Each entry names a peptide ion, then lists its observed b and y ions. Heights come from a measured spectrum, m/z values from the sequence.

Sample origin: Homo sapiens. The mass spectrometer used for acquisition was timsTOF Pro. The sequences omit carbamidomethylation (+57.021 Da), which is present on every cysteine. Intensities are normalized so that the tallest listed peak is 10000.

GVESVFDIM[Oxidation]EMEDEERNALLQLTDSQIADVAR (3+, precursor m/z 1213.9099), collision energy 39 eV
- 345.224 6567 = y3
- 531.289 6470 = y5
- 619.309 7061 = b6
- 644.373 10000 = y6
- 734.336 4902 = b7
- 859.463 5293 = y8
- 864.468 8037 = y16 2+
- 956.901 5786 = b16 2+
- 1075.538 2744 = y10
- 1383.581 3137 = b12

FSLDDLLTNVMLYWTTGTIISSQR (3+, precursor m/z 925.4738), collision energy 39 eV
- 590.326 5132 = y5
- 703.410 5132 = y6
- 706.862 10000 = y12 2+
- 804.457 7632 = y7
- 861.479 3223 = y8
- 878.459 3684 = y15 2+
- 935.480 3093 = y16 2+
- 1063.574 4211 = y10
- 1118.573 6055 = b10
- 1249.613 4080 = b11
- 1249.654 5195 = y11

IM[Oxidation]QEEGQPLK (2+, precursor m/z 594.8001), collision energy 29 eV
- 260.197 8350 = y2
- 357.250 10000 = y3
- 389.185 8154 = b3
- 485.308 8154 = y4
- 542.330 7866 = y5
- 647.271 2717 = b5
- 671.372 4661 = y6
- 800.415 5435 = y7
- 832.351 7573 = b7
- 928.473 6602 = y8
- 929.403 9609 = b8
- 1042.487 6504 = b9
- 1075.509 7476 = y9

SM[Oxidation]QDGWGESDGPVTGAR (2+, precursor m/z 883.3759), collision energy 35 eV
- 235.075 10000 = b2
- 363.133 4192 = b3
- 404.225 7207 = y4
- 478.160 8823 = b4
- 600.346 8086 = y6
- 657.368 6104 = y7
- 721.261 3970 = b6
- 772.395 4119 = y8
- 907.325 3604 = b8
- 1045.491 2720 = y11
- 1166.406 7207 = b11
- 1362.527 2793 = b13

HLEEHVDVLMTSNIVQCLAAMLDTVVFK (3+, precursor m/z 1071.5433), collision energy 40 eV
- 294.181 4243 = y2
- 393.250 3005 = y3
- 480.233 2332 = b8 2+
- 492.318 2856 = y4
- 509.235 1155 = b4
- 536.775 3130 = b9 2+
- 593.366 2122 = y5
- 602.295 2227 = b10 2+
- 646.294 1555 = b5
- 652.819 2142 = b11 2+
- 684.357 2646 = y12 2+
- 696.335 714 = b12 2+
- 708.393 1617 = y6
- 753.356 5713 = b13 2+
- 797.920 2479 = y14 2+
- 809.898 1702 = b14 2+
- 821.477 1135 = y7
- 854.462 1093 = y15 2+
- 859.433 1743 = b15 2+
- 923.462 3152 = b16 2+
- 952.517 2961 = y8
- 959.458 1954 = b8
- 1003.477 1681 = b17 2+
- 1023.554 2080 = y9
- 1060.019 1387 = b18 2+
- 1072.542 10000 = b9
- 1094.591 1198 = y10
- 1095.538 1135 = b19 2+
- 1131.056 1366 = b20 2+
- 1196.577 1240 = b21 2+
- 1203.583 1155 = b10
- 1207.676 798 = y11
- 1310.632 2793 = b23 2+
- 1367.706 231 = y12

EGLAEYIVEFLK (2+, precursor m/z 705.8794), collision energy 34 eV
- 260.197 4160 = y2
- 300.155 7651 = b3
- 371.193 5166 = b4
- 407.265 3489 = y3
- 500.235 4563 = b5
- 536.308 6309 = y4
- 635.376 2686 = y5
- 748.460 6177 = y6
- 776.383 6445 = b7
- 911.524 7583 = y7
- 1004.494 5034 = b9
- 1040.566 3154 = y8
- 1111.603 10000 = y9
- 1224.688 6846 = y10

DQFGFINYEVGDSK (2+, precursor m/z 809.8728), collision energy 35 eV
- 234.145 2050 = y2
- 244.093 8657 = b2
- 349.172 4666 = y3
- 391.161 9717 = b3
- 406.193 5620 = y4
- 448.183 1979 = b4
- 505.262 5303 = y5
- 595.251 4062 = b5
- 634.304 3499 = y6
- 708.335 2227 = b6
- 797.368 2827 = y7
- 822.378 2227 = b7
- 911.411 10000 = y8
- 1024.495 2120 = y9
- 1114.484 2014 = b9
- 1171.563 1555 = y10
- 1213.552 3745 = b10
- 1228.584 3923 = y11
- 1375.653 1307 = y12
- 1472.633 1696 = b13

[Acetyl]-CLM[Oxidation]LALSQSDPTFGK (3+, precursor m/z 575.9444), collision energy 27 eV
- 376.185 3662 = y7 2+
- 575.791 4409 = y11 2+
- 576.252 10000 = b4
- 632.333 3779 = y12 2+
- 647.289 5669 = b5
- 879.421 3032 = y8
- 966.453 5356 = y9
- 1150.574 2480 = y11

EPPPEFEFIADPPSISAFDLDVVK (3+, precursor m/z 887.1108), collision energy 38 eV
- 324.155 765 = b3
- 345.250 3701 = y3
- 460.277 2048 = y4
- 553.808 4863 = y10 2+
- 573.361 3242 = y5
- 645.851 3455 = y12 2+
- 688.388 1957 = y6
- 694.377 10000 = y13 2+
- 697.319 2783 = b6
- 751.891 4434 = y14 2+
- 826.362 1926 = b7
- 835.456 1621 = y7
- 906.493 1835 = y8
- 973.430 1560 = b8
- 993.525 2385 = y9
- 1086.514 1376 = b9
- 1157.551 398 = b10
- 1193.641 2202 = y11
- 1272.578 1406 = b11
- 1290.694 3181 = y12